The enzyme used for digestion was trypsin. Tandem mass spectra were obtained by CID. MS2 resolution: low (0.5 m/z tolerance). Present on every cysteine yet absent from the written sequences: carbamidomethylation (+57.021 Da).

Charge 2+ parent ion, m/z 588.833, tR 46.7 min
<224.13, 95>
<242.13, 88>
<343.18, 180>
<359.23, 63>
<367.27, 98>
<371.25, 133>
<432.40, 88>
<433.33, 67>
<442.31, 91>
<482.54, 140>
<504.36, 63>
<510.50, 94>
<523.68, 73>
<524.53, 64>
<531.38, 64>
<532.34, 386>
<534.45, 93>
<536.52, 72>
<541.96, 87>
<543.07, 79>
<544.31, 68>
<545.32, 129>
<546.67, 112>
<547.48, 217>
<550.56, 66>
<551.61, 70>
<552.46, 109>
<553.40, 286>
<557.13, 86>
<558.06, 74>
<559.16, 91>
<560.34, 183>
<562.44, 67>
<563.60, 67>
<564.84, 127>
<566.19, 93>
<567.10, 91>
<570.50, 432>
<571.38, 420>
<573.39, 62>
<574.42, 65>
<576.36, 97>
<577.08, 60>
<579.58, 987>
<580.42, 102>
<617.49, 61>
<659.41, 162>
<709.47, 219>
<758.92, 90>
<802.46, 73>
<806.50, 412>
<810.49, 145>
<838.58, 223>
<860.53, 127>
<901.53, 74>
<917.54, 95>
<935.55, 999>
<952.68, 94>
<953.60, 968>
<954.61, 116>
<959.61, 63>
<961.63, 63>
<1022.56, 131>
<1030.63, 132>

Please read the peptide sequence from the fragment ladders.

From precursor m/z 588.833 and charge 2+, the neutral mass comes to 1175.651 Da.

y series, C-terminal end first, starting from the mass of water plus a proton (19.018):
y? 432.40: +413.38 = residues left unassigned
y? 560.34: +127.94 = K/Q
y? 659.41: +99.07 = V
y? 806.50: +147.09 = F
y? 935.55: +129.05 = E
End of the y ladder to MH+: 241.11 = a gap (could be K/Q + L/I, in either order)

b fragments, read from the N-terminus, starting with one proton (1.007):
b2 242.13: +241.12 = a gap (could be K/Q + L/I, in either order)
b3 371.25: +129.12 = E
b5 617.49: +246.24 = a gap (could be D + M, or F + V, or M(+15.99) + V, in either order)
b7 860.53: +243.04 = a gap (could be D + K/Q, or E + N, or G + W, or R + S, in either order)
b8 959.61: +99.08 = V
b9 1030.63: +71.02 = A
Mass difference, last b ion to MH+ minus H2O: 128.02 = K/Q

Given the precursor mass, the b ion at 860.53 and the y ion at 432.40 break bonds that are 115.26 apart: D

These steps get as far as (241.12 Da)EFV(K/Q)DVA(K/Q), leaving the gaps open.

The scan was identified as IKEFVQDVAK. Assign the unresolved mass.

- IK: calculated 241.179, observed 241.12
The peptide's calculated mass is 1175.655 Da.

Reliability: 99%
Labelled peaks: {"242.13": "b2", "371.25": "b3", "432.40": "y4", "532.34": "y9^2", "560.34": "y5", "579.58": "precursor-18^2", "617.49": "b5", "659.41": "y6", "806.50": "y7", "860.53": "b7", "917.54": "y8-18", "935.55": "y8", "959.61": "b8", "1030.63": "b9"}